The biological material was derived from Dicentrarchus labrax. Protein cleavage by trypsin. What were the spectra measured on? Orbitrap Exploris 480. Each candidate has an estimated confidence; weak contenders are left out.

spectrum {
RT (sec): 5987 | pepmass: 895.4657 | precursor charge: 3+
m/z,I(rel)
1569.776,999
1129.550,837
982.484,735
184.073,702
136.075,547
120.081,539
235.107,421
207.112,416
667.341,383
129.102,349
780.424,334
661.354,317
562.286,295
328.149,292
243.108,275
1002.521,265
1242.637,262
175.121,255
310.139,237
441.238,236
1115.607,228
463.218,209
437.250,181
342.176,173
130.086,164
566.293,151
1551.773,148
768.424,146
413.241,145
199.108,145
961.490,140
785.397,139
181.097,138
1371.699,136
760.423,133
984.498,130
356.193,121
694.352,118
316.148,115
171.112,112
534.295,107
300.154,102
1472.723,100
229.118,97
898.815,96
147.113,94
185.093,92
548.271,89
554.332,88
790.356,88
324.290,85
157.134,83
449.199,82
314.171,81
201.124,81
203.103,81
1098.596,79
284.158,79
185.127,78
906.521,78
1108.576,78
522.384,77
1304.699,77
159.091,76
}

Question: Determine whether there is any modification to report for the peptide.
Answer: Modifications to report: none.

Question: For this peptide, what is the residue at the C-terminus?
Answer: Arginine (R)

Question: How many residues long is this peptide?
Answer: Peptide length = 23 residues.

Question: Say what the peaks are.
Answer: {"175.121": "y1 +R", "437.250": "y3 +YV", "566.293": "y4 +E", "667.341": "y5 +T", "780.424": "y6 +I", "982.484": "y8 +SD", "1129.550": "y9 +F", "1242.637": "y10 +I", "1472.723": "y12 +TE", "1569.776": "y13 +P", "785.397": "y13^2+", "235.107": "b2 +AY", "463.218": "b4 +ID", "562.286": "b5 +V", "661.354": "b6 +V", "760.423": "b7 +V", "1002.521": "b9 +NQ", "1115.607": "b10 +I", "1551.773": "y13-H2O", "207.112": "a2", "534.295": "a5", "171.112": "int PT-CO", "181.097": "int PT-H2O", "199.108": "int PT", "201.124": "int ID-CO", "229.118": "int ID", "243.108": "int NQ", "310.139": "int PTE-H2O", "314.171": "int DVV", "316.148": "int SDI", "328.149": "int PTE", "342.176": "int VNQ", "356.193": "int NQI", "413.241": "int DVVV", "120.081": "immonium F", "136.075": "immonium Y"}

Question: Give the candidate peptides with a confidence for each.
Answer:
1. AYIDVVVNQIPTEIFSDITEYVR | 0.99

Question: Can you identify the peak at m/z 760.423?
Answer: The ion b7 accounts for m/z 760.423: the first 7 residues (AYIDVVV), charge 1+.